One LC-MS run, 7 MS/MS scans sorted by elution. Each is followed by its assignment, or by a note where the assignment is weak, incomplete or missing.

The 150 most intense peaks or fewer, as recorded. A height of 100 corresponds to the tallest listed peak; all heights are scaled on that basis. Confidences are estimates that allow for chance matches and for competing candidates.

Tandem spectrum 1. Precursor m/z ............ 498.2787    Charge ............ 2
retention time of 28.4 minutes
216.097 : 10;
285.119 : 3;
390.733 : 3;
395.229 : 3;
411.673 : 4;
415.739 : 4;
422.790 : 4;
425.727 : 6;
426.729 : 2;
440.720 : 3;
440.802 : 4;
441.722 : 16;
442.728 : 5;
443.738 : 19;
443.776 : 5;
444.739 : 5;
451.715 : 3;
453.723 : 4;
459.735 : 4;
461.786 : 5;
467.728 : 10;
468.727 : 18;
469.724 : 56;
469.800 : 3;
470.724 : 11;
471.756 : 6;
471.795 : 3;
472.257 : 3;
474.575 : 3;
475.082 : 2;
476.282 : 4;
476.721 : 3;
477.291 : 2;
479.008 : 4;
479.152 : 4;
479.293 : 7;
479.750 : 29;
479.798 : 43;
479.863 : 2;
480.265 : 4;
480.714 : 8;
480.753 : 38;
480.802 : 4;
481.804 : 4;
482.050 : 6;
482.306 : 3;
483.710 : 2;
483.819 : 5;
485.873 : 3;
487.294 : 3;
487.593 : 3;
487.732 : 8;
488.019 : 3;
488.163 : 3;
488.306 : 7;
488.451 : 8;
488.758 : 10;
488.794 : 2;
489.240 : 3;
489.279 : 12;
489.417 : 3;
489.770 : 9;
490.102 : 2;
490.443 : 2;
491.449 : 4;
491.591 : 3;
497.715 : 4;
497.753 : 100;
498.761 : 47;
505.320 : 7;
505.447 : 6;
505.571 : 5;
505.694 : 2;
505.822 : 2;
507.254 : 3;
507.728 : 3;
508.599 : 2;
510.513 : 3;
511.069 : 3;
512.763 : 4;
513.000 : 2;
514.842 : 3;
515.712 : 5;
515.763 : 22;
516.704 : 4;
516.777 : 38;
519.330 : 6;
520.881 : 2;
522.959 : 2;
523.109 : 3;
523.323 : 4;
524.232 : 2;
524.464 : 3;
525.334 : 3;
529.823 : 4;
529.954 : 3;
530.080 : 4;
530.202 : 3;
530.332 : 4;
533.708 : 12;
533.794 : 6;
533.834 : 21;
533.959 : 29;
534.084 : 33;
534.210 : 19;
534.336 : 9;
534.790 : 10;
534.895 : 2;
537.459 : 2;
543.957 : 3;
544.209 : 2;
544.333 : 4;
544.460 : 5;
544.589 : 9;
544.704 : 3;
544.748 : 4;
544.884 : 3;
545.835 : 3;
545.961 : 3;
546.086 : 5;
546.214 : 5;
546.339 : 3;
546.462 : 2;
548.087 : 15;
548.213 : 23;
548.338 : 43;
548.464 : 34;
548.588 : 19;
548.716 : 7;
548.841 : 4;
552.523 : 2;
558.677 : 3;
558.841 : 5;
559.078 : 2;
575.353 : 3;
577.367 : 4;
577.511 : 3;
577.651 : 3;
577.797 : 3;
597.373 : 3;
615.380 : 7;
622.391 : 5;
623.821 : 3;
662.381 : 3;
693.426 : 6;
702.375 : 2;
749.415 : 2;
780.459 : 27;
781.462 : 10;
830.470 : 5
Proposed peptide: SQSAVKTKF, 0.90
Labelled peaks:
m/z 216.10: b2
m/z 285.12: b3-H2O
m/z 390.73: y7²⁺
m/z 395.23: y3
m/z 415.74: b8²⁺
m/z 489.77: prec-NH3²⁺
m/z 523.32: y4
m/z 622.39: y5
m/z 693.43: y6
m/z 702.38: b7
m/z 780.46: y7
m/z 781.46: y7 iso1
m/z 830.47: b8
Looks chimeric with: SSASSVTVTR (2+, m/z 497.76): y4 476.28, y5 575.35, y6 662.38, y7 749.42

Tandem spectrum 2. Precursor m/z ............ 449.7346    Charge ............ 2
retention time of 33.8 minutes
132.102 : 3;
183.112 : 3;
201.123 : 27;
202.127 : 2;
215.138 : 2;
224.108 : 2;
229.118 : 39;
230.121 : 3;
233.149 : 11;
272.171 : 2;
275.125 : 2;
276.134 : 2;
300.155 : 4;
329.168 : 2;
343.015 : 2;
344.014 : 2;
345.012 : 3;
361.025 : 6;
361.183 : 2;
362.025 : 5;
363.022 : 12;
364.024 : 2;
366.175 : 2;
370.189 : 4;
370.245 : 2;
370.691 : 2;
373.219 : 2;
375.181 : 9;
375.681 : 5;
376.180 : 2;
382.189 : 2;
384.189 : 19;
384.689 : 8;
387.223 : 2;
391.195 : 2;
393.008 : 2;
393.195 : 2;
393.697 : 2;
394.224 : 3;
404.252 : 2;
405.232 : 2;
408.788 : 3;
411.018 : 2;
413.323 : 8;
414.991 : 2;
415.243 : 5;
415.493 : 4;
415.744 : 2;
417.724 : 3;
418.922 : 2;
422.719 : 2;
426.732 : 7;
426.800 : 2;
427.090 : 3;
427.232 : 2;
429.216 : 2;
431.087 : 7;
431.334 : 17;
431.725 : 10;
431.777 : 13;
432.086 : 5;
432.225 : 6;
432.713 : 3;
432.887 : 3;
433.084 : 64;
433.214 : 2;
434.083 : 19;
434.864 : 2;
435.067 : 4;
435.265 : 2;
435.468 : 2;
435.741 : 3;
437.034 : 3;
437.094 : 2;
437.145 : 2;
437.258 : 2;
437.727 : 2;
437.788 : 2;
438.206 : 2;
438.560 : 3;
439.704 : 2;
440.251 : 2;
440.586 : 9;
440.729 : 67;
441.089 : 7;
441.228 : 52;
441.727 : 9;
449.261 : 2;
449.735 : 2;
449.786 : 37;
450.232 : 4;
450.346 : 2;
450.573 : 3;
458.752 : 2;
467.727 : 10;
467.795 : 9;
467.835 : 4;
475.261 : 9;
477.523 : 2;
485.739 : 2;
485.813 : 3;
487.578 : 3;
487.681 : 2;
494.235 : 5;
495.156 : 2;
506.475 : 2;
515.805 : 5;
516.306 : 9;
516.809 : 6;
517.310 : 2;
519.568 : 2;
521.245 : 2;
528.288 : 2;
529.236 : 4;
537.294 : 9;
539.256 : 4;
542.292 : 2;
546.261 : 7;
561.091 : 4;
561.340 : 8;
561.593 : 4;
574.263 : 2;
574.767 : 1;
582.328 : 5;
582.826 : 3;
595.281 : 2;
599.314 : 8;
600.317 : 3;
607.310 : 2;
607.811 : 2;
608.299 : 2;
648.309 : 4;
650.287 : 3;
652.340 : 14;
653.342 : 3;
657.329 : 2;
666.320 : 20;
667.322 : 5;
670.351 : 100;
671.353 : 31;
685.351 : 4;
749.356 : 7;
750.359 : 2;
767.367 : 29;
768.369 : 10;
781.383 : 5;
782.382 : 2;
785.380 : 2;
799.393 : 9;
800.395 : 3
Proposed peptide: VEAGHTATL, 0.99
Labelled peaks:
m/z 132.10: y1
m/z 201.12: a2
m/z 202.13: a2 iso1
m/z 215.14: y2-H2O
m/z 229.12: b2
m/z 230.12: b2 iso1
m/z 233.15: y2
m/z 300.16: b3
m/z 375.18: b8-H2O²⁺
m/z 375.68: b8-H2O²⁺ iso1
m/z 376.18: b8-H2O²⁺ iso2
m/z 384.19: b8²⁺
m/z 384.69: b8²⁺ iso1
m/z 387.22: y4-H2O
m/z 391.20: y8-H2O²⁺
m/z 405.23: y4
m/z 440.73: prec-H2O²⁺
m/z 441.23: prec-H2O²⁺ iso1
m/z 441.73: prec-H2O²⁺ iso2
m/z 449.74: prec²⁺
m/z 494.24: b5
m/z 542.29: y5
m/z 595.28: b6
m/z 599.31: y6
m/z 600.32: y6 iso1
m/z 648.31: b7-H2O
m/z 652.34: y7-H2O
m/z 653.34: y7-H2O iso1
m/z 666.32: b7
m/z 667.32: b7 iso1
m/z 670.35: y7
m/z 671.35: y7 iso1
m/z 749.36: b8-H2O
m/z 750.36: b8-H2O iso1
m/z 767.37: b8
m/z 768.37: b8 iso1
m/z 781.38: y8-H2O
m/z 782.38: y8-H2O iso1
m/z 799.39: y8
m/z 800.40: y8 iso1

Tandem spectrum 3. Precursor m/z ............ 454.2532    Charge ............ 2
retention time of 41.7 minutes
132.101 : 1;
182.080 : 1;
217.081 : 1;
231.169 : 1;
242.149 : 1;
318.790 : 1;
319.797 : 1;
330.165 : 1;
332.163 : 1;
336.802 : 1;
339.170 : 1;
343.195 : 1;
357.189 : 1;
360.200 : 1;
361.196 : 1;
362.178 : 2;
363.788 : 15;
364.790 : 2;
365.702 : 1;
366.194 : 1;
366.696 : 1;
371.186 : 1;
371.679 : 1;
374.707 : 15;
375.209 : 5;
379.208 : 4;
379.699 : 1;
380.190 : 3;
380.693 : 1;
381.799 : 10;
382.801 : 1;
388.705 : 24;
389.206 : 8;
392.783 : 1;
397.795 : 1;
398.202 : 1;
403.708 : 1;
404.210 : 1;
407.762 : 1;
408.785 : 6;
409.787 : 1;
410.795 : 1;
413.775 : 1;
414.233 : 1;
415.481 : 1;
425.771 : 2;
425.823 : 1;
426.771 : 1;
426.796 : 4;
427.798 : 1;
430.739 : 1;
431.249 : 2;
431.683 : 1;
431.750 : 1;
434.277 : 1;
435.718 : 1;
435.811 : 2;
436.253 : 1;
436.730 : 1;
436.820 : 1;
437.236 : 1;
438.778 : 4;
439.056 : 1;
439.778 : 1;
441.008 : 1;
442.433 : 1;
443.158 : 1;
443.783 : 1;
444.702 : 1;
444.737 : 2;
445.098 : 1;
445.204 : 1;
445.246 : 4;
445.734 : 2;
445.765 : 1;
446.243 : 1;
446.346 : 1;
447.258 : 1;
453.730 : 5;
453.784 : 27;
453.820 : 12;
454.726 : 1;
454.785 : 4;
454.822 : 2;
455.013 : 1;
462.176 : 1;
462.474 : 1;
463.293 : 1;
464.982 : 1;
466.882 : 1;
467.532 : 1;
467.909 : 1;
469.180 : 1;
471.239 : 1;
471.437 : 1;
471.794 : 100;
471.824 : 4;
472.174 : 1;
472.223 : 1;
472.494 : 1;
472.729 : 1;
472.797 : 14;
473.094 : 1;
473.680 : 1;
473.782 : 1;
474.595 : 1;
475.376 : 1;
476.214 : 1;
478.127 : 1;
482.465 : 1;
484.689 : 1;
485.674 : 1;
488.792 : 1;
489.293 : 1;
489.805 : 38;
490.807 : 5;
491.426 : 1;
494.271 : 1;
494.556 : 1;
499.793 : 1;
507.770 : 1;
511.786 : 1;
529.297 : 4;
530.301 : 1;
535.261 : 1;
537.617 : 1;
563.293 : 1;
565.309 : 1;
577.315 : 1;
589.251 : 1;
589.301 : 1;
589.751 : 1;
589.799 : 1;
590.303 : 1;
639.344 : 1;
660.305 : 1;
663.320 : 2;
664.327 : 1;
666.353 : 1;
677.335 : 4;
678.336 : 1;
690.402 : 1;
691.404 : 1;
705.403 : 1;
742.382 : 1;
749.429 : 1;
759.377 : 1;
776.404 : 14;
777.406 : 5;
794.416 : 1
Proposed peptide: IQHPSNVL, 0.85
Labelled peaks:
m/z 132.10: y1
m/z 231.17: y2
m/z 242.15: b2
m/z 330.17: b6-H2O²⁺
m/z 339.17: b6²⁺
m/z 361.20: b3-H2O
m/z 362.18: b3-NH3
m/z 379.21: b3
m/z 379.70: b7-H2O²⁺
m/z 380.19: b7-NH3²⁺
m/z 380.69: b7-NH3²⁺ iso1
m/z 388.71: b7²⁺
m/z 389.21: b7²⁺ iso1
m/z 398.20: int. PSNV
m/z 414.23: y4-H2O
m/z 445.25: prec-H2O²⁺
m/z 529.30: y5
m/z 530.30: y5 iso1
m/z 563.29: b5
m/z 660.31: b6-NH3
m/z 666.35: y6
m/z 677.34: b6
m/z 678.34: b6 iso1
m/z 759.38: b7-NH3
m/z 776.40: b7
m/z 777.41: b7 iso1
m/z 794.42: y7

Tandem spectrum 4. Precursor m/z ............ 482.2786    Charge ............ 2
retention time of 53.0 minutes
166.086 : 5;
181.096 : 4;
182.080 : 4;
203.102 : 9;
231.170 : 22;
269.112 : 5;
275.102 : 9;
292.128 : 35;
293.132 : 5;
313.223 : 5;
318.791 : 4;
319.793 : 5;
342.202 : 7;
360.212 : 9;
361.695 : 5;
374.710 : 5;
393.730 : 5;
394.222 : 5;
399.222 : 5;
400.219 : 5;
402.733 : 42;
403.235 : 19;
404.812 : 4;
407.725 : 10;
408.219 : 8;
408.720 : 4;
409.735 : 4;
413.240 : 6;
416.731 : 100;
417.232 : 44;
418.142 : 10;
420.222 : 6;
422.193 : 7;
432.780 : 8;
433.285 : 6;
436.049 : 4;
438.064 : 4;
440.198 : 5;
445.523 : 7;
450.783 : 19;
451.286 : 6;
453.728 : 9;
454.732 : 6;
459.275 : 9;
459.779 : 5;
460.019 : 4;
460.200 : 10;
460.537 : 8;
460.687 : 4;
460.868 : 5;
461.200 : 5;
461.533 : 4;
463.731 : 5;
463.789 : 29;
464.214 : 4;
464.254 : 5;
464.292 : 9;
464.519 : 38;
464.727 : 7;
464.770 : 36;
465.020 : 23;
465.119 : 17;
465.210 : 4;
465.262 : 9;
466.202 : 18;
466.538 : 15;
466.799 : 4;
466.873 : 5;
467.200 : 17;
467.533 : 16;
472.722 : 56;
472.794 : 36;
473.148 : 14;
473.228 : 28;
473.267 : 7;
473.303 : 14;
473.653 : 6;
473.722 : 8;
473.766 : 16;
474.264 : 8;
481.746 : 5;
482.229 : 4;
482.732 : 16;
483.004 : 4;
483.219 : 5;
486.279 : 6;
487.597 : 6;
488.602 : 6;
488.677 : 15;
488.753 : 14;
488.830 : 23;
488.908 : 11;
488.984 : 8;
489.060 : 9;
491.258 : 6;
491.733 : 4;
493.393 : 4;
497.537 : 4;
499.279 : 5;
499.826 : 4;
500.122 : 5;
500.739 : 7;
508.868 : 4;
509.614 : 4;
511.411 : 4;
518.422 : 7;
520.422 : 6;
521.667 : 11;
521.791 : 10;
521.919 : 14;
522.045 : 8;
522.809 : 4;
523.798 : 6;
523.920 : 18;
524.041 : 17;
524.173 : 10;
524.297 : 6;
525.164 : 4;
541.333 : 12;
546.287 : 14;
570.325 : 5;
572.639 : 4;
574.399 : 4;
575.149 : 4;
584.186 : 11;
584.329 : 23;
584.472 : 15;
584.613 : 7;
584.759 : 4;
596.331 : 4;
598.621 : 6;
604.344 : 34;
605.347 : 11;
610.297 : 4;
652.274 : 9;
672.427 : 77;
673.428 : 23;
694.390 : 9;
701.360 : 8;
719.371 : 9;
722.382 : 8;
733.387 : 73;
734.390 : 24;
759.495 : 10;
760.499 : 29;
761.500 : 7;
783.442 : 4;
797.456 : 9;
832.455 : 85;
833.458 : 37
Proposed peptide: YQKAIEVL, 0.99
Labelled peaks:
m/z 231.17: y2
m/z 275.10: b2-NH3
m/z 292.13: b2
m/z 293.13: b2 iso1
m/z 313.22: int. KAI
m/z 342.20: y3-H2O
m/z 360.21: y3
m/z 407.73: b7-H2O²⁺
m/z 408.22: b7-NH3²⁺
m/z 408.72: b7-NH3²⁺ iso1
m/z 413.24: int. AIEV
m/z 416.73: b7²⁺
m/z 417.23: b7²⁺ iso1
m/z 420.22: b3
m/z 473.77: prec-NH3²⁺
m/z 474.26: prec-NH3²⁺ iso1
m/z 491.26: b4
m/z 604.34: b5
m/z 605.35: b5 iso1
m/z 672.43: y6
m/z 673.43: y6 iso1
m/z 733.39: b6
m/z 734.39: b6 iso1
m/z 832.46: b7
m/z 833.46: b7 iso1

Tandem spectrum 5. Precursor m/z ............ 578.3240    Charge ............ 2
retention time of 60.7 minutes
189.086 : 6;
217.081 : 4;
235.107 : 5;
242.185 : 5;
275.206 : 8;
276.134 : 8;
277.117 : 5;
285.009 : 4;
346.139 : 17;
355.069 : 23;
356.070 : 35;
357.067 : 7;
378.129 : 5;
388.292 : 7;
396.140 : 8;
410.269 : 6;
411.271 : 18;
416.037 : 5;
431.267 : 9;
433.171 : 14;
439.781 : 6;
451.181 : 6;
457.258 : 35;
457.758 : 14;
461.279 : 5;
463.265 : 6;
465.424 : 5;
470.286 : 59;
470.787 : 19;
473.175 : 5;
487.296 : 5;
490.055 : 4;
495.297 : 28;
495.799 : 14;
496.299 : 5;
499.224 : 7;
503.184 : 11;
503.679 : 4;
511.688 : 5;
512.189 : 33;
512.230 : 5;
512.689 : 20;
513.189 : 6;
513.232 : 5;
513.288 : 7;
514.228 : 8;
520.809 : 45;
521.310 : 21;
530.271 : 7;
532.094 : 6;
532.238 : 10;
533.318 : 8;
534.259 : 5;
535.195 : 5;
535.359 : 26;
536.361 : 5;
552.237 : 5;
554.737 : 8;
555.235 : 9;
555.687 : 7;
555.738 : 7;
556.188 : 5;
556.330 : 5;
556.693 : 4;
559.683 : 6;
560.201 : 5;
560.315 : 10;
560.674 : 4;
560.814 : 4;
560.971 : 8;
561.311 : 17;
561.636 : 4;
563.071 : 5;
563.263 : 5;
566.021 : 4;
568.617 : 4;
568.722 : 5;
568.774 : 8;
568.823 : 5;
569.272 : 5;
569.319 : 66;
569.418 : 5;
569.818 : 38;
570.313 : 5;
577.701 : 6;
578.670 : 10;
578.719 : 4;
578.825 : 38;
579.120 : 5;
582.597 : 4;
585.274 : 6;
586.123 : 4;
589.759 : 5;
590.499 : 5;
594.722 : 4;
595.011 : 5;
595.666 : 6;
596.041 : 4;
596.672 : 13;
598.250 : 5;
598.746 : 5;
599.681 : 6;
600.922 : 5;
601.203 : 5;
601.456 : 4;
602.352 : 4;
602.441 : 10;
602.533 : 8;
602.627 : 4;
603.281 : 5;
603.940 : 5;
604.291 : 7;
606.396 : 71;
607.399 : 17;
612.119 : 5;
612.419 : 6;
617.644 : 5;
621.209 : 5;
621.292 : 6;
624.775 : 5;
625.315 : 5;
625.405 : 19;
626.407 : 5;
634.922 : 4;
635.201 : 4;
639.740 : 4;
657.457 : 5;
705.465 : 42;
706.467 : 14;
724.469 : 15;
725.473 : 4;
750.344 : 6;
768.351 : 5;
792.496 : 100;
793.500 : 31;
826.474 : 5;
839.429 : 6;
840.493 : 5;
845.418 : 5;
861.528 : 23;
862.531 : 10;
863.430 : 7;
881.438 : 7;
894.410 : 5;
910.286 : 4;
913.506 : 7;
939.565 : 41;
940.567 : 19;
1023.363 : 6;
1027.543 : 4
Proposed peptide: DTFSVAFIKK, 0.99
Labelled peaks:
m/z 189.09: a2
m/z 217.08: b2
m/z 235.11: int. FS
m/z 242.19: int. IK
m/z 275.21: y2
m/z 346.14: b3-H2O
m/z 388.29: y3
m/z 431.27: int. VAFI
m/z 433.17: b4-H2O
m/z 451.18: b4
m/z 461.28: y8-H2O²⁺
m/z 470.29: y8²⁺
m/z 470.79: y8²⁺ iso1
m/z 520.81: y9²⁺
m/z 521.31: y9²⁺ iso1
m/z 532.24: b5-H2O
m/z 535.36: y4
m/z 536.36: y4 iso1
m/z 569.32: prec-H2O²⁺
m/z 569.82: prec-H2O²⁺ iso1
m/z 603.28: b6-H2O
m/z 606.40: y5
m/z 607.40: y5 iso1
m/z 621.29: b6
m/z 705.47: y6
m/z 706.47: y6 iso1
m/z 750.34: b7-H2O
m/z 768.35: b7
m/z 792.50: y7
m/z 793.50: y7 iso1
m/z 863.43: b8-H2O
m/z 881.44: b8
m/z 939.57: y8
m/z 940.57: y8 iso1

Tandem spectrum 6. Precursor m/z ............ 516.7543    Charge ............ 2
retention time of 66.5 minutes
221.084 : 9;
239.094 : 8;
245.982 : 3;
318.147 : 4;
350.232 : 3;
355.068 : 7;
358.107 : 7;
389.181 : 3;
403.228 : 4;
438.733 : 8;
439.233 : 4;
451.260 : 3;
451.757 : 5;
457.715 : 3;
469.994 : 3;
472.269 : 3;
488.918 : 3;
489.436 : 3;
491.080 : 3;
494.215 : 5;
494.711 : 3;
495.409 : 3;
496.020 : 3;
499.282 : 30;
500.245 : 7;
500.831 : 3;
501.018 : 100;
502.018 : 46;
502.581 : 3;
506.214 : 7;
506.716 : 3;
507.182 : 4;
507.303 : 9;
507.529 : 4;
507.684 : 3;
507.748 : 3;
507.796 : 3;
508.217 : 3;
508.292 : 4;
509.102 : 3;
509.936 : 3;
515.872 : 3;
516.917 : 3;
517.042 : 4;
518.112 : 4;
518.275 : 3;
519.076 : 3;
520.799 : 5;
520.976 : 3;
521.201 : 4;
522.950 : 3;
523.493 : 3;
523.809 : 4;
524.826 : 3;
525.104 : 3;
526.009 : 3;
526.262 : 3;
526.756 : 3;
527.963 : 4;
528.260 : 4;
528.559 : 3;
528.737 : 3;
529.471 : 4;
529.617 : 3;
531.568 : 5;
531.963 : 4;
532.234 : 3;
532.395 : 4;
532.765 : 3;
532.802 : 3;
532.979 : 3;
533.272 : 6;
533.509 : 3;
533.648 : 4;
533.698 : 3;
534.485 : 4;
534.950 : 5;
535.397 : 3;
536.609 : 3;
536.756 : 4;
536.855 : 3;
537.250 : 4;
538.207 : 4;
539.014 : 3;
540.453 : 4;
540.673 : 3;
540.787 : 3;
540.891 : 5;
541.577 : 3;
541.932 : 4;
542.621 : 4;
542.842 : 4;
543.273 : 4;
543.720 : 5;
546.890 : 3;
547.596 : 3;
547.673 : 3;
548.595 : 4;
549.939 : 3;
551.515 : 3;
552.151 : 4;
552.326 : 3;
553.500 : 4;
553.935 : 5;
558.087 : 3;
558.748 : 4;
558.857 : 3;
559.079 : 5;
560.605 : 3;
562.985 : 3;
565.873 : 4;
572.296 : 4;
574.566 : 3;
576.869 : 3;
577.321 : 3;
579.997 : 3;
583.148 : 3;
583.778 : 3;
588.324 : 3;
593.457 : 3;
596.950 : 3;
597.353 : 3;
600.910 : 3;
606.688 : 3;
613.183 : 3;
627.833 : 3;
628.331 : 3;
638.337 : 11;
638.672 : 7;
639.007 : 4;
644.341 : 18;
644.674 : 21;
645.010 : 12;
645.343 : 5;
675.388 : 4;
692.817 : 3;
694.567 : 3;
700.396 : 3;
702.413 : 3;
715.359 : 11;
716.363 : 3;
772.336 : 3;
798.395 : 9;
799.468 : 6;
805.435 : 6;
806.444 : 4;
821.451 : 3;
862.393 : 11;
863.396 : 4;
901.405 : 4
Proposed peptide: AVM(ox)PHFVCL, 0.90
Labelled peaks:
m/z 318.15: b3
m/z 507.75: prec-H2O²⁺
m/z 715.36: y6
m/z 716.36: y6 iso1
m/z 798.40: b7
m/z 862.39: y7
m/z 863.40: y7 iso1
m/z 901.41: b8

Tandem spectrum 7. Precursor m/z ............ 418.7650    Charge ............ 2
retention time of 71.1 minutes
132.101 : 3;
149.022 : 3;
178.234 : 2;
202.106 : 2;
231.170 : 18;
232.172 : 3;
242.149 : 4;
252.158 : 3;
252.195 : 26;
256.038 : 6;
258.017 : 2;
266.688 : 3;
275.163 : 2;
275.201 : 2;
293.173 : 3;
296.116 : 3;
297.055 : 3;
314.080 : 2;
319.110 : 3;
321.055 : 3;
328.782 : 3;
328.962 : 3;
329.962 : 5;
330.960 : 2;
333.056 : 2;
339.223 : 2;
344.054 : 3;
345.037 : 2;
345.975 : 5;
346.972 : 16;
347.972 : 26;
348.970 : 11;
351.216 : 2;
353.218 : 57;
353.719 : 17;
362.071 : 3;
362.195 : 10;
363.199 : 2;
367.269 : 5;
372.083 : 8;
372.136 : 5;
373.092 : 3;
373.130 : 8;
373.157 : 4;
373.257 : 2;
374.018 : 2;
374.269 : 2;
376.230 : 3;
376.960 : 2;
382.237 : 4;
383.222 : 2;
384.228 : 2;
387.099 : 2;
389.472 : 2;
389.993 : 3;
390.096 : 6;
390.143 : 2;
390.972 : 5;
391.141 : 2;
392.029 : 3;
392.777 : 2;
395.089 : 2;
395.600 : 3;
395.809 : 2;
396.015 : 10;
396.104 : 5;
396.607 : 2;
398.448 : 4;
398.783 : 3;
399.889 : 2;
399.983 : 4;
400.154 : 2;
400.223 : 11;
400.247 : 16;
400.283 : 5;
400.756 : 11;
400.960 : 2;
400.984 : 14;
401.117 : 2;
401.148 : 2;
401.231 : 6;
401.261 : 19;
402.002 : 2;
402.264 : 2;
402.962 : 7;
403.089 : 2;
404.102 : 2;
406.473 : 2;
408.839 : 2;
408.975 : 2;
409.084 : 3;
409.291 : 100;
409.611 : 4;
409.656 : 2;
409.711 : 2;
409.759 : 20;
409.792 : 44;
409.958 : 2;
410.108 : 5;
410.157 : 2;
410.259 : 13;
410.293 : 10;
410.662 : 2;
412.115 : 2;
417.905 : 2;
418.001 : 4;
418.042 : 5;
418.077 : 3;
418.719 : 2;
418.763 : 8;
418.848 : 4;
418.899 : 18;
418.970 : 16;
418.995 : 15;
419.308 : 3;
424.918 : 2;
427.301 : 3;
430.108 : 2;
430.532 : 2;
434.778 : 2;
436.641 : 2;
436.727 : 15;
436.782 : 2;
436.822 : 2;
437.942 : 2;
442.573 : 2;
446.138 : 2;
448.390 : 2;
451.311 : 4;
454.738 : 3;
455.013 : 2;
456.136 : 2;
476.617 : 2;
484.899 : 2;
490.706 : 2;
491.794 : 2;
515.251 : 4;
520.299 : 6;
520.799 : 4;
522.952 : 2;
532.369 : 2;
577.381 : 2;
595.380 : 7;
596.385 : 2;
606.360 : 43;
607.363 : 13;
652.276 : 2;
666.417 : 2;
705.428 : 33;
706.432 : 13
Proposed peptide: VAAPPAVVL, 0.80
Labelled peaks:
m/z 132.10: y1
m/z 231.17: y2
m/z 232.17: y2 iso1
m/z 242.15: b3
m/z 409.76: prec-H2O²⁺
m/z 418.76: prec²⁺
m/z 595.38: y6
m/z 596.39: y6 iso1
m/z 606.36: b7
m/z 607.36: b7 iso1
m/z 666.42: y7
m/z 705.43: b8
m/z 706.43: b8 iso1

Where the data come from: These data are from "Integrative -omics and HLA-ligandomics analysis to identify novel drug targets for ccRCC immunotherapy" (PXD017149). Sample origin: Homo sapiens. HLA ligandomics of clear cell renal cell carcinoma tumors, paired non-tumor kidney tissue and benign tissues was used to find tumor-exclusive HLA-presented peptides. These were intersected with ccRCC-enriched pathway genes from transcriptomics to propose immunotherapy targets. Enzyme: none (no digestion step). Instrument and fragmentation method: LTQ Orbitrap, CID.